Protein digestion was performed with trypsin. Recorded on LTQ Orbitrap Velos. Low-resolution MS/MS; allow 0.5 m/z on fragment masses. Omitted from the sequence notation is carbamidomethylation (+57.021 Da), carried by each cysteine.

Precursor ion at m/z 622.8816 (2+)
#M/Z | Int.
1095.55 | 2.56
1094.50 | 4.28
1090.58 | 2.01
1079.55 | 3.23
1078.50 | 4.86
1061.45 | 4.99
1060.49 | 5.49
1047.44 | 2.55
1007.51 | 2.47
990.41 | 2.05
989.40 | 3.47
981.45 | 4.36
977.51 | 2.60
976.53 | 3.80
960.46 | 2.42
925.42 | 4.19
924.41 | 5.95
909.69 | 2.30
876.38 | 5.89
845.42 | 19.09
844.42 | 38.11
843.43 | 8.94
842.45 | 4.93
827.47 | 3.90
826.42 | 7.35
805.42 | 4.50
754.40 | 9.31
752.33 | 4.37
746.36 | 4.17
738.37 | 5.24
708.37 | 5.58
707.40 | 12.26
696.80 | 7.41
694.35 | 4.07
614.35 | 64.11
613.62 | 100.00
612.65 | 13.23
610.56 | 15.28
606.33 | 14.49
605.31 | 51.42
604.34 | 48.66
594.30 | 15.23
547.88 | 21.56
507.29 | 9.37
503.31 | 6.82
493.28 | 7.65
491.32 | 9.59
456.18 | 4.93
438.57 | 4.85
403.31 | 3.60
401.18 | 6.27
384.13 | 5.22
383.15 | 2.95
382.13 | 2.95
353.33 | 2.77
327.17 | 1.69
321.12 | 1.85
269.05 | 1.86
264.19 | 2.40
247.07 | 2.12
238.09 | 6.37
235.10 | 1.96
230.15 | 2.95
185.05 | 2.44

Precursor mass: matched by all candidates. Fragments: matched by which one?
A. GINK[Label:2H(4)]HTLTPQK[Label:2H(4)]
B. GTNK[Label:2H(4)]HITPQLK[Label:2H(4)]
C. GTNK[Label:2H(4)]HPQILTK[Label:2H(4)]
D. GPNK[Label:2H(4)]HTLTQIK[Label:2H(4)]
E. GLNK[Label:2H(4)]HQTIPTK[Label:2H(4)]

GPNK[Label:2H(4)]HTLTQIK[Label:2H(4)], candidate D. Matches among the b and y ions: 4 for A, 6 for B, 5 for C, 15 for D and 4 for E.

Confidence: confident
Ion assignments: 264.19 -> y2 | 493.28 -> y4 | 606.33 -> y5 | 707.40 -> y6 | 844.42 -> y7 | 976.53 -> y8 | 1090.58 -> y9 | 594.30 -> y10++ | 269.05 -> b3 | 401.18 -> b4 | 752.33 -> b7 | 981.45 -> b9 | 491.32 -> b9++ | 1094.50 -> b10 | 547.88 -> b10++ | 247.07 -> y2-NH3 | 826.42 -> y7-H2O | 384.13 -> b4-NH3 | 613.62 -> prec-H2O++ | 708.37 -> y6 iso1 | 845.42 -> y7 iso1 | 977.51 -> y8 iso1 | 1095.55 -> b10 iso1